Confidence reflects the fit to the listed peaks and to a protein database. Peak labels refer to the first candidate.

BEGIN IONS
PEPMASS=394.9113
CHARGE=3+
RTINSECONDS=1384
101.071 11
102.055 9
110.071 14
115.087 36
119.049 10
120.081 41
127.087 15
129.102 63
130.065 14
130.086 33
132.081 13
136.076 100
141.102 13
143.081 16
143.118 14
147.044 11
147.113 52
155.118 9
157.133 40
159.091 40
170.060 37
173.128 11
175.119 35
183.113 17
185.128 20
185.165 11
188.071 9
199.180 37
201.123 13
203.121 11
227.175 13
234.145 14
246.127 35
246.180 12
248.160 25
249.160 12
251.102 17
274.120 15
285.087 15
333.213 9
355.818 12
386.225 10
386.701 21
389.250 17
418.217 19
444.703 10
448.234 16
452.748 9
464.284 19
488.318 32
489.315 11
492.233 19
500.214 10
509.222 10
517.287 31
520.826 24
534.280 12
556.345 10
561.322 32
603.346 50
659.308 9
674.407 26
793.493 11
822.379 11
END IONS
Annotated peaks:
* 147.113 = y1
* 248.160 = y2
* 561.322 = y5
* 464.284 = y8^2
* 520.826 = y9^2
* 556.345 = y10^2
* 143.081 = b2
* 129.102 = y1-18
* 130.086 = y1-17
* 115.087 = a2
* 102.055 = immonium E
Best candidate: AALLRPLAETK (secure, 99%)
Mods: none | Calculated monoisotopic mass: 1181.7132 Da | Error: -1.0 ppm | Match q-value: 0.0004 | Precursor neutral mass: 1181.712 Da

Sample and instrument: Source species: Arabidopsis thaliana. The sample: material: anthers; time: flower stage 12-15; genotype: QQS overexpression (35S:QQS-GFP); extract: anti-GFP immunoprecipitation. Enzyme: trypsin. Which instrument and fragmentation? LTQ and HCD.